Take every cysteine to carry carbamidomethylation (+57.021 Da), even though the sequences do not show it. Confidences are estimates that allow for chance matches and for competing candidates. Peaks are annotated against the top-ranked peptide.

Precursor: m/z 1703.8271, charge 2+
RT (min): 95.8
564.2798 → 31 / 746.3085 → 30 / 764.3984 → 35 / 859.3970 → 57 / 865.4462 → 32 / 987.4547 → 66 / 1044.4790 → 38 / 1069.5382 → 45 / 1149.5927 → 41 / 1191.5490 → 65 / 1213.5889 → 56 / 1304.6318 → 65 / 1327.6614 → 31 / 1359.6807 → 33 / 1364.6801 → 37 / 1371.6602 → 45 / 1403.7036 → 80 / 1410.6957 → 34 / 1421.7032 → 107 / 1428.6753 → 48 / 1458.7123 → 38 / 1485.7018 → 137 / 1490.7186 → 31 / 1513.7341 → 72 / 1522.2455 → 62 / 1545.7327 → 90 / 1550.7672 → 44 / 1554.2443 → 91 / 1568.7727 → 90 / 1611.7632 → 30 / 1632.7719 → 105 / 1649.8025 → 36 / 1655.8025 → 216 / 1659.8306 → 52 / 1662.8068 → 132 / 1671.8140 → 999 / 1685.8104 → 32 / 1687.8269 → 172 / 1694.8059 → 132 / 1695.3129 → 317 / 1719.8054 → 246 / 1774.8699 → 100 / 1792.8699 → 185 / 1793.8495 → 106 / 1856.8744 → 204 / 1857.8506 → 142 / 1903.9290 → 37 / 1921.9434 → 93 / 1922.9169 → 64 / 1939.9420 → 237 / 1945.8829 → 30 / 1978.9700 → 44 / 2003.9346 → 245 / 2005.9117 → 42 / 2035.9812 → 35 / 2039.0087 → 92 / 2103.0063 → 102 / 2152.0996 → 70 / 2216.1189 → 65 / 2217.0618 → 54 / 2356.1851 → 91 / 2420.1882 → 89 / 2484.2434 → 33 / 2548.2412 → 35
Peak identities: 564.2798: y4 | 764.3984: y6 | 865.4462: y7 | 1069.5382: y9 | 1213.5889: y11 | 1371.6602: y13 | 1428.6753: y14 | 1485.7018: y15 | 1632.7719: y16 | 1719.8054: y17 | 1856.8744: y18 | 2003.9346: y19 | 2103.0063: y20 | 2420.1882: y23 | 2548.2412: y24 | 1359.6807: y26^2 | 1554.2443: y29^2 | 1611.7632: y30^2 | 746.3085: b7 | 859.3970: b8 | 987.4547: b9 | 1044.4790: b10 | 1191.5490: b11 | 1304.6318: b12 | 1403.7036: b13 | 1550.7672: b14 | 1687.8269: b15 | 1774.8699: b16 | 1921.9434: b17 | 1978.9700: b18 | 2035.9812: b19 | 1149.5927: y11-CH4SO | 1364.6801: y14-CH4SO | 1421.7032: y15-CH4SO | 1568.7727: y16-CH4SO | 1655.8025: y17-CH4SO | 1792.8699: y18-CH4SO | 1939.9420: y19-CH4SO | 2039.0087: y20-CH4SO | 2152.0996: y21-CH4SO | 2356.1851: y23-CH4SO | 2484.2434: y24-CH4SO | 1522.2455: y29-CH4SO^2 | 1545.7327: y29-NH3^2 | 1903.9290: b17-H2O | 1659.8306: a15 | 1671.8140: parent-CH4SO^2 | 1694.8059: parent-H2O^2 | 1695.3129: parent-NH3^2
Best match: LADQCTGLQGFLVFHSFGGGTGSGFTSLLM(+15.99)ER
Conf.: near certain
Mods: oxidation on M30; Mass error: +8.1 ppm; Explained intensity: 86%; Cleavages seen: 21 of 31; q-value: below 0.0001; Observed mass: 3405.640 Da; Residues the ladder does not order: L1-A2, Q4-T6, G20-T21, G22-S23, G24-F25, S27-L28, L29-R32

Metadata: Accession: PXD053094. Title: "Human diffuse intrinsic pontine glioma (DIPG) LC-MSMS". Material from Homo sapiens was analysed. Experimental condition: material: anti-Flag immunoprecipitate from whole-cell lysate; extract: Flag affinity pull-down, SDS-PAGE gel bands. enzyme=trypsin. Acquisition: HCD on Q Exactive HF.